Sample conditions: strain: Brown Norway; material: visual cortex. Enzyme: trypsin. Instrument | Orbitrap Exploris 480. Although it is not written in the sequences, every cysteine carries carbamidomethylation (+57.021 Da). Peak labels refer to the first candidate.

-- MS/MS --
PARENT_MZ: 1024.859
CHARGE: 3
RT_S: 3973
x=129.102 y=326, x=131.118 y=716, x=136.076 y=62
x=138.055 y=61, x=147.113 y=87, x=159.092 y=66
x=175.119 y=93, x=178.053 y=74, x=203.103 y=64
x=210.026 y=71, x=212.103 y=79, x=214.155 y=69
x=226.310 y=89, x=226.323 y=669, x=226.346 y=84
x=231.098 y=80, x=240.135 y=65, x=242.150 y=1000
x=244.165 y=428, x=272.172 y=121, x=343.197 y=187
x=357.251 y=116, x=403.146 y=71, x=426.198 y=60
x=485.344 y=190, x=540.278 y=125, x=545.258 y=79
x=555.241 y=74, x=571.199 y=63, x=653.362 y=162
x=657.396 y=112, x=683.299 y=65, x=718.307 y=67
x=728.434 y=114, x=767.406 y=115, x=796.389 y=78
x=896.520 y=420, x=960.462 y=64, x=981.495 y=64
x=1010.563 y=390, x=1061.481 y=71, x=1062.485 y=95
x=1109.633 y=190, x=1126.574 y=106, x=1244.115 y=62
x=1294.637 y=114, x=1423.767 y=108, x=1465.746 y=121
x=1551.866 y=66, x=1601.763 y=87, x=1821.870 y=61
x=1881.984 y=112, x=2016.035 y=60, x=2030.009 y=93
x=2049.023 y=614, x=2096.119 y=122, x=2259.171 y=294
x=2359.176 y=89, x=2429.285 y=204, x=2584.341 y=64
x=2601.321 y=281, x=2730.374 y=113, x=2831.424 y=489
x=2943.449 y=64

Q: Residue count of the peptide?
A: Number of residues: 28.

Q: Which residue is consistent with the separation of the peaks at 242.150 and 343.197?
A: A gap of 101.047 fits threonine (T), residue mass 101.048.

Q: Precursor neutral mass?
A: 3071.555 Da, the result of (m/z minus 1.00728) times 3.

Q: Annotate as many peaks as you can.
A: 147.11 -> y1 +K | 244.17 -> y2 +P | 357.25 -> y3 +L | 485.34 -> y4 +K | 657.40 -> y6 +GD | 728.43 -> y7 +A | 896.52 -> y9 +PA | 1010.56 -> y10 +N | 1109.63 -> y11 +V | 1423.77 -> y13 +QW | 1551.87 -> y14 +K | 1881.98 -> y17 +NSE | 2096.12 -> y19 +TL | 2259.17 -> y20 +Y | 2429.29 -> y22 +GI | 2601.32 -> y24 +GD | 2730.37 -> y25 +E | 2831.42 -> y26 +T | 242.15 -> b2 +LQ | 343.20 -> b3 +T | 129.10 -> y1-H2O | 683.30 -> b7-H2O | 796.39 -> b8-H2O | 1061.48 -> b10-NH3 | 214.16 -> a2 | 203.10 -> int TE-CO | 212.10 -> int NP | 231.10 -> int TE | 240.14 -> int PAA | 403.15 -> int TEGD | 540.28 -> int PAAGDK | 136.08 -> immonium Y | 159.09 -> immonium W

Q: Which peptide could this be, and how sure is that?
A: LQTEGDGIYTLNSEKQWVNPAAGDKLPK (99%)

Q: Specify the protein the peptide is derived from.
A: Haptoglobin (Hp, P06866), residues 58 to 85.

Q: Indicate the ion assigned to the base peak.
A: Identity of m/z 242.150: b2 - the first 2 residues (LQ), charge 1+.

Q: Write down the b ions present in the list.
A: b2 and b3.

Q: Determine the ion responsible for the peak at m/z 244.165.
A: The peak at m/z 244.165 is y2: the last 2 residues (PK), charge 1+.